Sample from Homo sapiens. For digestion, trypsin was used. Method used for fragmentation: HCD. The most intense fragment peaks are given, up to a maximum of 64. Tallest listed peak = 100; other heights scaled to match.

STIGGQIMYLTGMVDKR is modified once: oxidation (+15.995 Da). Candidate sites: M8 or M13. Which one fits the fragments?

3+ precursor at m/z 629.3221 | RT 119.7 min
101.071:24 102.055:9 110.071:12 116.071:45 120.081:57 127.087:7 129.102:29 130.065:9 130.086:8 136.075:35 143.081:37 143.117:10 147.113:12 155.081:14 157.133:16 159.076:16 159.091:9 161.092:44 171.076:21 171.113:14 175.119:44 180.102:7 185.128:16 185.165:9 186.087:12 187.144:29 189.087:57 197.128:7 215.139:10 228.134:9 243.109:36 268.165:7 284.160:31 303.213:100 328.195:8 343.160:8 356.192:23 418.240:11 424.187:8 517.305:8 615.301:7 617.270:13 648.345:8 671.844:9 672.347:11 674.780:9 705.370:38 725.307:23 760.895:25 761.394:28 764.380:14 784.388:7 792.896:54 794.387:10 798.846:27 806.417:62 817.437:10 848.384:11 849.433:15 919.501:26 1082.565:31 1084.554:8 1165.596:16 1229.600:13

The evidence from y6+ at 705.370, y7+ at 806.417 and y9+ at 1082.565 fits M8 and not M13. The site is M8, that is, STIGGQIM(+15.99)YLTGMVDKR.

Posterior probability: 0.99
What each peak is: {"y1+ +R": 175.119, "y2+ +K": 303.213, "y3+ +D": 418.240, "y4+ +V": 517.305, "y5+ +M": 648.345, "y6+ +G": 705.370, "y7+ +T": 806.417, "y8+ +L": 919.501, "y9+ +Y": 1082.565, "y10+ +M(+15.99)": 1229.600, "y10++": 615.301, "y11++ +I": 671.844, "y13++ +GQ": 764.380, "y14++ +G": 792.896, "y15++ +I": 849.433, "b2+ +ST": 189.087, "y10-CH4SO+": 1165.596, "y14-CH4SO++": 760.895, "y14-NH3++": 784.388, "y15-CH4SO++": 817.437, "b2-H2O+": 171.076, "b3-H2O+": 284.160, "a2+": 161.092, "int. IG-CO": 143.117, "int. TG": 159.076, "int. IG": 171.113, "int. GQ": 186.087, "int. TI-CO": 187.144, "int. TI-H2O": 197.128, "int. TI": 215.139, "int. IGG": 228.134, "int. GGQ": 243.109, "int. IGGQ": 356.192, "int. IM(+15.99)Y": 424.187, "Q immonium": 101.071, "Y immonium": 136.075, "y11++ M+1": 672.347, "y14-CH4SO++ M+1": 761.394}